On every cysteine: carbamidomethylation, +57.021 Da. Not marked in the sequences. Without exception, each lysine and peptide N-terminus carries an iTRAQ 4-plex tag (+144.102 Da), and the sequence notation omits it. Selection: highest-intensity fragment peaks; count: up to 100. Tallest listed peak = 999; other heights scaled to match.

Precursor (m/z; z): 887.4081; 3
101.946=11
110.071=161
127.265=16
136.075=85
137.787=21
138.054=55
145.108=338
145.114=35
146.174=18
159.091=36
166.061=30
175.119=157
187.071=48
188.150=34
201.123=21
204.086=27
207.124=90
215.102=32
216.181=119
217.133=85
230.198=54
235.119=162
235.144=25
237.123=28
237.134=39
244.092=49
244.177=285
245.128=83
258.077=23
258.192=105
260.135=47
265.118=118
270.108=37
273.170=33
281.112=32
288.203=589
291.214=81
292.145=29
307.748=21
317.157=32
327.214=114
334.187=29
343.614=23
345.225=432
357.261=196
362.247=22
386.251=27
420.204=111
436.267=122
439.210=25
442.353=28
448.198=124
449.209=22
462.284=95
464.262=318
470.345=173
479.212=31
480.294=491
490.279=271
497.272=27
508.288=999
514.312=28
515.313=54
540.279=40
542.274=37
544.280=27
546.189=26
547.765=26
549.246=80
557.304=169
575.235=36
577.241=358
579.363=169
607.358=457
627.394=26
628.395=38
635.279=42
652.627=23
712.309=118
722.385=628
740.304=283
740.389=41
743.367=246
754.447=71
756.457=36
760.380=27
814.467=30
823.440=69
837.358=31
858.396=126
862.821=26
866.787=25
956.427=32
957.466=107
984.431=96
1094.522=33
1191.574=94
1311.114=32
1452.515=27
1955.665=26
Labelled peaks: 110.071 [imm. H], 136.075 [imm. Y], 145.108 [cleaved tag], 175.119 [y1], 244.092 [int GEG], 260.135 [b1], 270.108 [int PGD], 288.203 [y2], 317.157 [b2], 334.187 [int PHV], 420.204 [a3], 448.198 [b3], 540.279 [y5-17], 544.280 [int PFIGE], 547.765 [y10^2], 549.246 [a4], 557.304 [y5], 577.241 [b4], 635.279 [int PHVDGE], 712.309 [a5], 740.304 [b5], 743.367 [y7], 837.358 [b6], 858.396 [y8], 956.427 [a7], 957.466 [y9], 984.431 [b7], 1094.522 [y10], 1191.574 [y11]
Peptide matches:
1) DGMEYPFIGEGEPHVDGEPGDLR	almost certain, 99%
PTMs: only the fixed ones
Elemental formula: C113[13C]3H170N29[15N]O40S
Precursor mass error: +1.6 ppm
Bond coverage: 15 of 22
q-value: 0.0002
Source protein: DnaJ homolog subfamily B member 11 (Dnajb11, Q99KV1)
Protein positions: 218-240
Precursor neutral mass: 2659.202 Da
Residues the ladder does not order: I8-E12, G17-E18, P19-D21

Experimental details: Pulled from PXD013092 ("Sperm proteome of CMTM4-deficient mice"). The biological material was derived from Mus musculus. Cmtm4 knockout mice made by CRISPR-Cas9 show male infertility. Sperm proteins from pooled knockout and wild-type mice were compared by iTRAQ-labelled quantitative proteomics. The sample: material: sperm; itraq mix: Cmtm4 knockout and wild type. Digestion: trypsin. Acquisition was done on Q Exactive.